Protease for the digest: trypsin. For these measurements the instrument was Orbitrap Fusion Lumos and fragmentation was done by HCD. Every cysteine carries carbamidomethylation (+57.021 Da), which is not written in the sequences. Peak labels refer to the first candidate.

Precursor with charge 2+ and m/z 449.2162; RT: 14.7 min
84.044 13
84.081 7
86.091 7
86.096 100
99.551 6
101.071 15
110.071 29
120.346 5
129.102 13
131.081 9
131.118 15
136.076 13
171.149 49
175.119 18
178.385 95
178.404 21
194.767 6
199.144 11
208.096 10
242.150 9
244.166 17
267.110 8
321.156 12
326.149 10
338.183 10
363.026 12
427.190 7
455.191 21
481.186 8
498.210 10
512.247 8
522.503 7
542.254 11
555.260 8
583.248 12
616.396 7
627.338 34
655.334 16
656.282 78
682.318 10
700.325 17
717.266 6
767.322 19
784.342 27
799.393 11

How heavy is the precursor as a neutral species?
A neutral mass of 896.418 Da follows from (m/z − 1.00728) × 2.

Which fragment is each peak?
175.119 (y1 +R); 338.183 (y2 +Y); 498.210 (y3 +C); 656.282 (y5 +GT); 784.342 (y6 +Q); 242.150 (b2 +IQ); 321.156 (y2-NH3); 481.186 (y3-NH3); 767.322 (y6-NH3); 84.044 (immonium Q-NH3); 86.096 (immonium L/I); 101.071 (immonium Q); 136.076 (immonium Y)

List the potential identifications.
{"IQGTCYR": "99%"}

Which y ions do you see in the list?
y1, y2, y3, y5 and y6.